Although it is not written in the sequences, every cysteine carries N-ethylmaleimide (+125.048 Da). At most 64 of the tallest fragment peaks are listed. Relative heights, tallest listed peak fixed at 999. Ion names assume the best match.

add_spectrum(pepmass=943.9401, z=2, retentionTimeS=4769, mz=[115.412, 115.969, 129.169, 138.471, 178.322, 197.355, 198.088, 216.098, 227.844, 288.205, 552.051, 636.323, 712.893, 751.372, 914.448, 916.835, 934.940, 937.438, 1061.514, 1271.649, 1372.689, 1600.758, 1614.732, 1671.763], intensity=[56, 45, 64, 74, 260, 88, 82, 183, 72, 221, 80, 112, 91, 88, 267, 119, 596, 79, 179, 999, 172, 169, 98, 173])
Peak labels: 288.205 [y2 +LR], 751.372 [y6], 914.448 [y7 +Y], 1061.514 [y8 +F], 1271.649 [y10 +PL], 636.323 [y10(2+)], 1372.689 [y11 +T], 1600.758 [y12 +C], 1671.763 [y13 +A], 216.098 [b2 +QS], 198.088 [b2-18], 934.940 [prec-18(2+)]
Rank 1: QSACTPLFYNAYDLR [99%]
Modifications: only the fixed ones
Elemental formula: C85H123N21O26S
Error: -0.7 ppm
Share of listed intensity explained: 74%
Backbone bonds with an ion: 8 of 14
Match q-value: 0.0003
Protein: Methylthioribulose-1-phosphate dehydratase (MDE1, A0A061AKI3)
Measured neutral mass: 1885.866 Da

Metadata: Species in the dataset: Yarrowia lipolytica and Rhodotorula toruloides. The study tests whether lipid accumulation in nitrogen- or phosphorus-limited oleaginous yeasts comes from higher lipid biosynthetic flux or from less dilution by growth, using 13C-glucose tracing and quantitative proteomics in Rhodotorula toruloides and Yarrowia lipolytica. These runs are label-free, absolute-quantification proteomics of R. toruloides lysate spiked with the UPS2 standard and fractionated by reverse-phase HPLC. Conditions of this sample: strain: IFO0880; material: cells; method: label-free data-dependent acquisition, Orbitrap Fusion Lumos. The protein sample was treated with trypsin for digestion. Fragmentation used: HCD.